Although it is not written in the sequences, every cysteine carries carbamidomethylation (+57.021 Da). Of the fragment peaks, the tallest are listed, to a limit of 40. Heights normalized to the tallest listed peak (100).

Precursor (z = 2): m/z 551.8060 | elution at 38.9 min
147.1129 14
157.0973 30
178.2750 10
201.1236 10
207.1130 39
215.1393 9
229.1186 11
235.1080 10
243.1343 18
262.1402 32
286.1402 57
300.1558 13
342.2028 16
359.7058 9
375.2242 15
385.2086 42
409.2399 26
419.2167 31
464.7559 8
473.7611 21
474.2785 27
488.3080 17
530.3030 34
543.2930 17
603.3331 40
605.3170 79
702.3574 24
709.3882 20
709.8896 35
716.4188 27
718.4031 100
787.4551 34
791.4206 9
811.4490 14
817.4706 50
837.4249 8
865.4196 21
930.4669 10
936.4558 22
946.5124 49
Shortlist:
1. [+43.0058]-IEVLMNGRK: 0.85
2. anything else: 0.15
PTMs: carbamylation on the N-terminus | Formula: C46H83N15O14S | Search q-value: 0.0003 | Neutral mass: 1101.597 Da
Assigned peaks:
718.4031  y6
605.3170  y5
286.1402  b2
817.4706  y7
946.5124  y8
385.2086  b3
157.0973  b1
474.2785  y4
409.2399  y7 2+
473.7611  y8 2+
543.2930  p-NH3 2+
342.2028  int. EVL
147.1129  y1
229.1186  int. EV
201.1236  int. EV-CO
359.7058  y6 2+
464.7559  y8-H2O 2+

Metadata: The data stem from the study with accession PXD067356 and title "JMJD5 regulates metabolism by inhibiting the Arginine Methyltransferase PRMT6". Species listed for the study: Homo sapiens and Mus musculus. Recorded for this sample: genotype: JMJD5 wild type. Proteins were digested with trypsin. Acquisition details: instrument Orbitrap Fusion Lumos, fragmentation HCD.